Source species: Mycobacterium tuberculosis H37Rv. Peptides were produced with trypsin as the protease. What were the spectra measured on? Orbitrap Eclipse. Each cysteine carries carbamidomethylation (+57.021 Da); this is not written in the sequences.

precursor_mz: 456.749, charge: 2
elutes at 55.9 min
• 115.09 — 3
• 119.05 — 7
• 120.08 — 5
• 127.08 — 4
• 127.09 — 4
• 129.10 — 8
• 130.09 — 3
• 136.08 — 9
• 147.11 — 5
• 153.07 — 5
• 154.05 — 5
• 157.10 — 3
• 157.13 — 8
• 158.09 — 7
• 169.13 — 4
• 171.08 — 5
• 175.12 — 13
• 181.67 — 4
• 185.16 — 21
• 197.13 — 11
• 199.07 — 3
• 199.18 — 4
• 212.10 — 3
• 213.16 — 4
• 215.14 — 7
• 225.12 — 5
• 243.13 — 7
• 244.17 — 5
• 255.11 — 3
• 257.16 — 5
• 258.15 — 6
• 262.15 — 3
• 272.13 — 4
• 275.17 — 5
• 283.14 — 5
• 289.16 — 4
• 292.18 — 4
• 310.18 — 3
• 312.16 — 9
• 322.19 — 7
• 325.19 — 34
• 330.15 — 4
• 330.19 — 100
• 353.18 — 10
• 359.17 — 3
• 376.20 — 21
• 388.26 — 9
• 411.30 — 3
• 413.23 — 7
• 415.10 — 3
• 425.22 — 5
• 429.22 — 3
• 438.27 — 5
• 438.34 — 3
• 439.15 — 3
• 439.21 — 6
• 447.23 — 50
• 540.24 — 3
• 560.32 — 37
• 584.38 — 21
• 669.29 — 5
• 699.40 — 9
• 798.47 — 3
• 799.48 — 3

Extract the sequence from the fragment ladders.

Precursor: m/z 456.749; charge: 2+; neutral mass: 911.483 Da.

The y-ion series, read from the C-terminus, with a start of 19.018 (water plus a proton):
y1 175.12: +156.10 = R
y? 289.16: +114.04 = a gap consistent with N, or G + G
y? 376.20: +87.04 = S
y? 447.23: +71.03 = A
y? 560.32: +113.09 = L/I
The last y ion falls 352.17 short of MH+, which corresponds to unidentified residues

That gives <352.17>LAS<114.04>R; these steps do not settle the rest. Mass does not tell L from I, so L stands for either.

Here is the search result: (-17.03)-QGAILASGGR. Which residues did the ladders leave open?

- (-17.03)-QGAI: calculated 352.175, observed 352.17
- GG: calculated 114.043, observed 114.04
Whole peptide: calculated 911.482 Da, measured 911.483.

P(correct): 0.99
Labelled peaks:
mz,ion
158.09,y1-NH3
175.12,y1
212.10,a3
272.13,y3-NH3
289.16,y3
325.19,a4
353.18,b4
359.17,y4-NH3
376.20,y4
429.22,y5-H2O
447.23,y5
560.32,y6
Probable second peptide in the scan: IVDPVLQK (2+), giving y1 147.11, b2 213.16, y2 275.17, y3 388.26, y5 584.38, y6 699.40, y7 798.47